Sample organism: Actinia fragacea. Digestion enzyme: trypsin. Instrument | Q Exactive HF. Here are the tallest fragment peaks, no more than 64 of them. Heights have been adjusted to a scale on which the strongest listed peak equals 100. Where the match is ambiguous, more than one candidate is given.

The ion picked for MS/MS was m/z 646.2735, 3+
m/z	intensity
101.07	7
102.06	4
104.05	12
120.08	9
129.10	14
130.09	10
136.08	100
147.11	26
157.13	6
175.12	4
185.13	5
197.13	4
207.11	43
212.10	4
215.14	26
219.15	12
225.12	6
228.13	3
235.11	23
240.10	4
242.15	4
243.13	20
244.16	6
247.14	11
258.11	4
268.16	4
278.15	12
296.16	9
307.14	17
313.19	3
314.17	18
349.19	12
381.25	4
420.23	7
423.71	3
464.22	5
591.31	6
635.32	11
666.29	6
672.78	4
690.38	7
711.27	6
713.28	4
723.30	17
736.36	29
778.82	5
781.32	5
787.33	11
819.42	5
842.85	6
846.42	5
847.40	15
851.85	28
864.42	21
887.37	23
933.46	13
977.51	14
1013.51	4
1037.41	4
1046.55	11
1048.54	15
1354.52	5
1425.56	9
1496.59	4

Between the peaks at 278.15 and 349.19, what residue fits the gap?
The interval measures 71.04 and matches alanine (A), residue mass 71.04.

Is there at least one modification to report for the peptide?
No modifications to list.

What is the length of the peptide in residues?
Residue count: 16.

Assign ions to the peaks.
147.11,y1 +K
278.15,y2 +M
349.19,y3 +A
464.22,y4 +D
666.29,y6 +MA
781.32,y7 +D
672.78,y11(2+)
723.30,y12(2+) +T
787.33,y13(2+) +Q
851.85,y14(2+) +E
887.37,y15(2+) +A
235.11,b2 +YA
129.10,y1-18
130.09,y1-17
778.82,y13-17(2+)
842.85,y14-18(2+)
207.11,a2
240.10,int. EQ-18
258.11,int. EQ
101.07,Q immonium
102.06,E immonium
104.05,M immonium
136.08,Y immonium

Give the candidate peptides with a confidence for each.
- YAEQTERYDDMADAMK, probability 99%